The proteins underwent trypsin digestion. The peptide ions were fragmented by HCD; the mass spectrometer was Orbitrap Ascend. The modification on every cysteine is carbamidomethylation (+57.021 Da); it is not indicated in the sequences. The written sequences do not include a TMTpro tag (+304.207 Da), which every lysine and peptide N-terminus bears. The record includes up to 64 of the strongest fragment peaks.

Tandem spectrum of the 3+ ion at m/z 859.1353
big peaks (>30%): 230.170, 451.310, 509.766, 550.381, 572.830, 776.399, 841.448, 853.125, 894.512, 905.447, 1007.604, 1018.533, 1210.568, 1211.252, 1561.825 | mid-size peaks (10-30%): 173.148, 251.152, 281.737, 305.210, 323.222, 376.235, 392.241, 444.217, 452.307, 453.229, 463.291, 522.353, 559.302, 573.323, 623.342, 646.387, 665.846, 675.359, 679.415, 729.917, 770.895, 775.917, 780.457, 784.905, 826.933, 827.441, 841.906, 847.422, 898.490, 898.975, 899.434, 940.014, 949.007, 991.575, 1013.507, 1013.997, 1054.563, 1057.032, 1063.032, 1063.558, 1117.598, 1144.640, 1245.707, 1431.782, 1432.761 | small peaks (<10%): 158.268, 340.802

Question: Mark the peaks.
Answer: 451.310 -> y1, 550.381 -> y2, 679.415 -> y3, 780.457 -> y4, 894.512 -> y5, 1007.604 -> y6, 1144.640 -> y7, 572.830 -> y7^2, 1245.707 -> y8, 729.917 -> y10^2, 392.241 -> b1, 463.291 -> b2, 675.359 -> b4, 776.399 -> b5, 905.447 -> b6, 1018.533 -> b7, 1117.598 -> b8, 1431.782 -> b11, 784.905 -> b12^2, 841.448 -> b13^2, 898.490 -> b14^2, 949.007 -> b15^2, 1013.507 -> b16^2, 1063.032 -> b17^2, 775.917 -> b12-18^2, 940.014 -> b15-18^2, 1054.563 -> b17-17^2, 853.125 -> precursor-18^3, 305.210 -> cleaved tag

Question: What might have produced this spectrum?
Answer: SAPDTELVNVTHLNTEVK
Probability correct: 99%

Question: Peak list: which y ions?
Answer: y1, y2, y3, y4, y5, y6, y7, y8 and y10.

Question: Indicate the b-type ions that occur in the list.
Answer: b1, b2, b4, b5, b6, b7, b8, b11, b12, b13, b14, b15, b16 and b17.

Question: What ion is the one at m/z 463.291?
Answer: The ion b2 accounts for m/z 463.291: the first 2 residues (SA), charge 1+.

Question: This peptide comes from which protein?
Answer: Cyclin-dependent kinase 12 (CDK12, Q9NYV4, Homo sapiens), residues 456 to 473; it is shared, with other genes numbering 1.